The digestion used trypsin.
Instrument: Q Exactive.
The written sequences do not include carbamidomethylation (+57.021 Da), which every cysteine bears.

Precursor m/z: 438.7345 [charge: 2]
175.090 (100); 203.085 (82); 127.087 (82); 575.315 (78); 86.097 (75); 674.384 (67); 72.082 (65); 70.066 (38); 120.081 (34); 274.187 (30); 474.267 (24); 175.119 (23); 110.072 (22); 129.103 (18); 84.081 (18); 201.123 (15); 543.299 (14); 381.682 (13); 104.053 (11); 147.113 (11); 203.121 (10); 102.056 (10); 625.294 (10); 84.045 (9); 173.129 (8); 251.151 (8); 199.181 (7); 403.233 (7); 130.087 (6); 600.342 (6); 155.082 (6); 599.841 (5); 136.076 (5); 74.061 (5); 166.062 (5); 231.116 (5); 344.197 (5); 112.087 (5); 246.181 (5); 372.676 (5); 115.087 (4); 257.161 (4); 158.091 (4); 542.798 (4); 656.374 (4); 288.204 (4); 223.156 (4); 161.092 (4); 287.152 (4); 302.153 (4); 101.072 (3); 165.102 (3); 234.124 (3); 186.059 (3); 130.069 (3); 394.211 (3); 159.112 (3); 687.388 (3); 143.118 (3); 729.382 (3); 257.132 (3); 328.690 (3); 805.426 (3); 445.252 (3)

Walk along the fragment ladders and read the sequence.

The precursor appears at m/z 438.7345 with charge 2+; its neutral mass is 875.454 Da.

y ions: C-terminus first, starting mass water plus a proton (19.018):
y1 175.119: +156.101 = R
y2 274.187: +99.068 = V
y3 403.233: +129.046 = E
y4 474.267: +71.034 = A
y5 575.315: +101.048 = T
y6 674.384: +99.069 = V
y7 805.426: +131.042 = M
Delta (MH+ - last y): 71.04 = A

b-ion series, N-terminus onward, starting at 1.007 (a proton):
b2 203.085: +202.078 = possibly A + M, or D + S, or T + T (order not shown)
b3 302.153: +99.068 = V

The assignment is AMVTAEVR, and calculation gives its mass as 875.453 Da.

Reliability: secure, 99%
Labelled peaks:
ion	m/z
imm. V	72.08
imm. T	74.06
imm. E-H2O	84.05
imm. E	102.06
imm. M	104.05
imm. R-NH3	112.09
y1-NH3	158.09
int. VT-CO	173.13
a2	175.09
y1	175.12
int. VT	201.12
b2	203.09
int. MV-CO	203.12
int. MV	231.12
y2-NH3	257.16
y2	274.19
b3	302.15
y6-H2O++	328.69
y7-H2O++	394.21
y3	403.23
y4	474.27
y5	575.32
y6-H2O	656.37
y6	674.38
y7	805.43